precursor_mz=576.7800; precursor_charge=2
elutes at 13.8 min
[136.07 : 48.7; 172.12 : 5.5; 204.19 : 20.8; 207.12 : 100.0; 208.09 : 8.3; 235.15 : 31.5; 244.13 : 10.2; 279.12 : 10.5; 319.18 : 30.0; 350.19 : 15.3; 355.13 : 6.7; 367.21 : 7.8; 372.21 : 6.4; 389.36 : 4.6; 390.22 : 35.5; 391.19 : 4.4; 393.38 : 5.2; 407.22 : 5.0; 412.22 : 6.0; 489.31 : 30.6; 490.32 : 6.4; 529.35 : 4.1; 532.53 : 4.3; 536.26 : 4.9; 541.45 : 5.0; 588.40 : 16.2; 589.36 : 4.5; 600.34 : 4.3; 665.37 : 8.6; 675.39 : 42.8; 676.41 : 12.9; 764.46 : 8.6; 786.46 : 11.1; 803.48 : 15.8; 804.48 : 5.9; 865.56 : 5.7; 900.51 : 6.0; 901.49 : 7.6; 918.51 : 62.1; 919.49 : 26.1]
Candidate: AYDQSVVAN(deam)GK, 99%
Elemental formula: C49H77N13O19 | Precursor error: -0.4 ppm | Intensity explained: 84% | Backbone bonds with an ion: 9 of 10 | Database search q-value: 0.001 | Protein match: Kelch repeat protein (Ccel_0108, B8I4E2) | Protein's organism: Ruminiclostridium cellulolyticum | Observed mass: 1151.545 Da
Fragment assignments:
mz,ion
204.19,y2
319.18,y3
390.22,y4
489.31,y5
588.40,y6
675.39,y7
803.48,y8
918.51,y9
541.45,y10^2
235.15,b2
350.19,b3
372.21,y4-H2O
786.46,y8-NH3
393.38,y8-H2O^2
900.51,y9-H2O
901.49,y9-NH3
207.12,a2
136.07,imm. Y
391.19,y4 13C
490.32,y5 13C
589.36,y6 13C
676.41,y7 13C
804.48,y8 13C
919.49,y9 13C

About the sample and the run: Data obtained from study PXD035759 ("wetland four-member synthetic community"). A four-species synthetic wetland community (cellulolytic fermenter, sulfate reducer, hydrogenotrophic and acetoclastic methanogens) was grown on cellulose for 7 days, with or without daily sulfate addition, to study cross-feeding and the response to sulfate intrusion. Sample conditions: organism: Ruminiclostridium cellulolyticum + Desulfovibrio vulgaris + Methanospirillum hungatei + Methanosaeta concilii; strain: H10 + Hildenborough + JF-1 + GP6; material: cells (quad-culture cell pellet); medium: modified VM medium with 10 g/L cellulose. Proteins were proteolysed with trypsin. Spectra from LTQ Orbitrap Elite, fragmentation method HCD. Fragment m/z values are accurate only to about 0.5.